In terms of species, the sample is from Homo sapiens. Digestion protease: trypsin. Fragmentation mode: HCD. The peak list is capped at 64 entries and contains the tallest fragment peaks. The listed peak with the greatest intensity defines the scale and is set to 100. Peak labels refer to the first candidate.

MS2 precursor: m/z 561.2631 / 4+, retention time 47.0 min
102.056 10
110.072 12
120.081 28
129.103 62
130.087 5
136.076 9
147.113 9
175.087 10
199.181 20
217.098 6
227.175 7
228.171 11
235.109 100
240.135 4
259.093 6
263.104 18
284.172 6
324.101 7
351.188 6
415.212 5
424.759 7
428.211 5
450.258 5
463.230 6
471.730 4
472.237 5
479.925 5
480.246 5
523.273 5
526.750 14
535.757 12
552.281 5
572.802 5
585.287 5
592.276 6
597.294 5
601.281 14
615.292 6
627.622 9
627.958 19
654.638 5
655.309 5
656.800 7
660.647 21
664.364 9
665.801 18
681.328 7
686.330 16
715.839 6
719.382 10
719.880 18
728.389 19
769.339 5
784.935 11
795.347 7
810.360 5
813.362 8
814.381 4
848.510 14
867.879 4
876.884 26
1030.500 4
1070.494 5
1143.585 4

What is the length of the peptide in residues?
The peptide has 18 residues.

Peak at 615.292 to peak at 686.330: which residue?
Taking the difference yields 71.038, in agreement with alanine (A), residue mass 71.037.

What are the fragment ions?
mz,ion
102.056,imm. E
110.072,imm. H
120.081,imm. F
129.103,y1-H2O
130.087,y1-NH3
136.076,imm. Y
147.113,y1
228.171,internal VK
235.109,a2
259.093,internal EE
263.104,b2
284.172,y2
324.101,internal YC(+57.02)
415.212,y3
463.230,y8-H2O^2
472.237,y8^2
592.276,y10-H2O^2
601.281,y10^2
615.292,y5
627.622,y15^3
627.958,y15^3 13C
656.800,y11-H2O^2
660.647,y16^3
665.801,y11^2
686.330,y6
795.347,y13^2
813.362,b6
867.879,y14-H2O^2
876.884,y14^2

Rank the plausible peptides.
* DFVKYC(+57.02)VEEEEKAAEMHK | 0.99

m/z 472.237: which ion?
Identity of m/z 472.237: y8^2 - the last 8 residues (EKAAEMHK), charge 2+.

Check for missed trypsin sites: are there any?
2 (after K4 and K12).